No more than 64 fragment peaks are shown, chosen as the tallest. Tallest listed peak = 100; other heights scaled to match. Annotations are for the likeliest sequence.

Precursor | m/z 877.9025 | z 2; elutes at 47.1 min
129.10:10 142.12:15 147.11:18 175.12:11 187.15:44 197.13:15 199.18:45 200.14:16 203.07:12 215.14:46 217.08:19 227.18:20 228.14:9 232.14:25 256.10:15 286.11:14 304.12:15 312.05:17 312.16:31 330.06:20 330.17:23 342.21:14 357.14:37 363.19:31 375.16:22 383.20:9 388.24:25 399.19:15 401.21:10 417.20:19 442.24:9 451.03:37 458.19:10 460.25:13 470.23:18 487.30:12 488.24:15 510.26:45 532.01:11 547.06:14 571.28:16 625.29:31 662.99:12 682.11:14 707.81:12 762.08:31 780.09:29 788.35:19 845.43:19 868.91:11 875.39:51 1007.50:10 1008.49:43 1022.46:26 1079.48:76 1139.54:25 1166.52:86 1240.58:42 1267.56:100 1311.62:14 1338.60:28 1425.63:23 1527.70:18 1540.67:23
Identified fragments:
- y1, 147.11
- y3, 363.19
- y4, 510.26
- y5, 625.29
- y6, 788.35
- y7, 875.39
- y8, 1022.46
- y9, 1079.48
- y10, 1166.52
- y11, 1267.56
- y12, 1338.60
- y13, 1425.63
- y14, 1540.67
- b2, 215.14
- b3, 330.17
- b4, 417.20
- b5, 488.24
- y1-H2O, 129.10
- b2-H2O, 197.13
- b3-H2O, 312.16
- b4-H2O, 399.19
- b5-H2O, 470.23
- b6-H2O, 571.28
- a2, 187.15
- a5, 460.25
- internal DS, 203.07
- internal TD, 217.08
- internal TDS-H2O, 286.11
- internal TDS, 304.12
- internal TDSA, 375.16
Sequence: LTDSATSGFSYDFSEK
Probability correct: 99%
Chemical formula: C77H111N17O30
Precursor error: +12.6 ppm
Matched intensity: 58%
Bonds covered: 13 of 15
Observed mass: 1753.790 Da
Order not shown by the fragments: L1-T2, S14-E15

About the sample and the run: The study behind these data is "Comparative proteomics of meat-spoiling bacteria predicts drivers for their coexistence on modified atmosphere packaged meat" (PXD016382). Sample details: material: bacterial cells; medium: meat simulation medium; time: exponential growth phase. Peptides were produced with trypsin as the protease. Instrument used: Q Exactive HF-X. Fragmentation used: HCD.